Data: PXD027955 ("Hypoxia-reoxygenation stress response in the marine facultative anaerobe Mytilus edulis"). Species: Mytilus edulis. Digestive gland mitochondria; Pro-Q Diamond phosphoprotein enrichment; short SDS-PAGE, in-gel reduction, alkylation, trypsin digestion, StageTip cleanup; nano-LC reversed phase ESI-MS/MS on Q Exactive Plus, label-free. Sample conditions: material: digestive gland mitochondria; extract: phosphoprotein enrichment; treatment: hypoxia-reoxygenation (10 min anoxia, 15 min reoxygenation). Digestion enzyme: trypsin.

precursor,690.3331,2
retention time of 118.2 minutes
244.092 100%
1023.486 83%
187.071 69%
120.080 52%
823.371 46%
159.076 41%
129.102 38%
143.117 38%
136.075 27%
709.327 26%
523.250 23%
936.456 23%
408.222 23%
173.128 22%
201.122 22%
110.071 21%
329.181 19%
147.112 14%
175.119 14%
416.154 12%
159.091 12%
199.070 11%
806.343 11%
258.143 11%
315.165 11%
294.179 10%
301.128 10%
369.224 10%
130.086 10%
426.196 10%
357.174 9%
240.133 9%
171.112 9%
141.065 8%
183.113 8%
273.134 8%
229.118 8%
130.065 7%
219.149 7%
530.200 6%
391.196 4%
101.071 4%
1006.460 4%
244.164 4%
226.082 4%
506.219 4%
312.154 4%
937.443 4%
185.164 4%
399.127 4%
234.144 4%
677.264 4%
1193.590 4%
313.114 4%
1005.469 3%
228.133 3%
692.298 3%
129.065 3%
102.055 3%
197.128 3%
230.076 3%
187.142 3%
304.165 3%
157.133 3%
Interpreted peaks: 147.112 [y1 +K], 294.179 [y2 +F], 408.222 [y3 +N], 523.250 [y4 +D], 709.327 [y5 +W], 823.371 [y6 +N], 936.456 [y7 +I], 1023.486 [y8 +S], 1193.590 [y10 +GI], 187.071 [b2 +DA], 244.092 [b3 +G], 357.174 [b4 +I], 129.102 [y1-H2O], 130.086 [y1-NH3], 391.196 [y3-NH3], 506.219 [y4-NH3], 692.298 [y5-NH3], 806.343 [y6-NH3], 1005.469 [y8-H2O], 1006.460 [y8-NH3], 226.082 [b3-H2O], 426.196 [b5-H2O], 159.076 [a2], 329.181 [a4], 101.071 [internal AG-CO], 129.065 [internal AG], 143.117 [internal GI-CO], 171.112 [internal GI], 173.128 [internal IS-CO], 183.113 [internal IS-H2O], 201.122 [internal IS], 228.133 [internal IN], 230.076 [internal DN], 240.133 [internal GIS-H2O], 258.143 [internal GIS], 273.134 [internal NW-CO], 301.128 [internal NW], 315.165 [internal SIN], 416.154 [internal NWD], 530.200 [internal NWDN], 120.080 [Imm-F], 159.091 [Imm-W]
Likeliest peptide: DAGISINWDNFK (confident, 99%)
Formula: C62H90N16O20 | Calculated mass: 1378.6517 Da | Mass error: -0.1 ppm | Bonds covered: 10 of 11 | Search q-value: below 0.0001 | Source protein: Lysosomal protein NCU-G1 (MEDL_42553, A0A8S3T7Z5) | Residues: 85-96 | Taxon: Mytilus edulis | Observed mass: 1378.652 Da | Order not shown by the fragments: D1-A2